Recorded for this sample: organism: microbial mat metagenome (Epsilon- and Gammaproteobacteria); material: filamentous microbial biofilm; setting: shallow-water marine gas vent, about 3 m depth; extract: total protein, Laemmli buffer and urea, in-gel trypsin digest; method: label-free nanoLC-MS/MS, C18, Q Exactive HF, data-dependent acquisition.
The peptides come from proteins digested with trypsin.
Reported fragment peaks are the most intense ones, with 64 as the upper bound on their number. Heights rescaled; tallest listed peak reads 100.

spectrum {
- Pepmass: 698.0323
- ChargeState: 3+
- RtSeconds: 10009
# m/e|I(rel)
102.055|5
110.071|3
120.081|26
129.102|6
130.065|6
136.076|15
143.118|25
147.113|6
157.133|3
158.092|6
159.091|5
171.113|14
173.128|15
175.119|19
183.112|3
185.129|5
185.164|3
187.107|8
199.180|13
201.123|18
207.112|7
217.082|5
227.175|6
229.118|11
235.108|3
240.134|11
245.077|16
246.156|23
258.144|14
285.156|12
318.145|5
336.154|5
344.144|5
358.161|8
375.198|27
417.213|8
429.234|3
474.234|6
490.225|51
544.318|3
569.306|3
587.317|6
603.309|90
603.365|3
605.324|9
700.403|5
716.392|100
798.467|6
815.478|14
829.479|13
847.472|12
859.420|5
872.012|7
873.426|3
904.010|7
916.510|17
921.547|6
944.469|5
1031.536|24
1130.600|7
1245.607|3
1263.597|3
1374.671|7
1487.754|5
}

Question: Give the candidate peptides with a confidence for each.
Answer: ALSYAVIDEVDSILIDEAR
Confidence in the match: firm

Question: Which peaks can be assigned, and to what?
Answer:
102.055  imm E
136.076  imm Y
143.118  internal AV-CO
157.133  a2
158.092  y1-NH3
171.113  internal AV
173.128  internal LS-CO
175.119  y1
183.112  internal LS-H2O
185.129  b2
199.180  internal IL-CO
201.123  internal LS
207.112  internal YA-CO
217.082  internal DE-CO
227.175  internal IL
229.118  internal ID
235.108  internal YA
245.077  internal DE
246.156  y2
344.144  internal DEV
358.161  internal IDE
375.198  y3
417.213  b4-H2O
429.234  internal DSIL
490.225  y4
587.317  b6-H2O
603.309  y5
605.324  b6
700.403  b7-H2O
716.392  y6
829.479  y7
916.510  y8
944.469  b9-H2O
1031.536  y9
1130.600  y10
1245.607  b12-H2O
1263.597  b12
1374.671  y12
1487.754  y13

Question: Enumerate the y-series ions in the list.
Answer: y1, y2, y3, y4, y5, y6, y7, y8, y9, y10, y12 and y13.

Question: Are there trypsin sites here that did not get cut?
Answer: There are none.

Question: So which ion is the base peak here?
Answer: m/z: 716.392 | Ion: y6 | Description: the last 6 residues (LIDEAR), charge 1+